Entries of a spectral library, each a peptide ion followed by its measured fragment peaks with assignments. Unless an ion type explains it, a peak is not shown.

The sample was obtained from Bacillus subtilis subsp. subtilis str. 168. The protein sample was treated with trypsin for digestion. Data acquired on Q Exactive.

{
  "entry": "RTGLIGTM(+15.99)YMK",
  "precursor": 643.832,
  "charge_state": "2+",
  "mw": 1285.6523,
  "mz": [104.053, 129.103, 130.087, 136.076, 147.113, 278.154, 298.150, 441.217, 513.350, 541.348, 699.415, 782.448, 846.443, 945.515, 965.517, 981.520, 1009.516],
  "intensity": [24, 69, 39, 100, 67, 19, 14, 10, 6, 9, 8, 12, 22, 19, 10, 6, 6],
  "annotation": ["immonium M", "y1-H2O", "y1-NH3", "immonium Y", "y1", "y2", "b3-NH3", "y3", "a5", "b5", "b7", "b8-CH4SO", "b8", "b9-CH4SO", "y9-CH4SO", "a9", "b9"]
}
Confidence in the match: 99%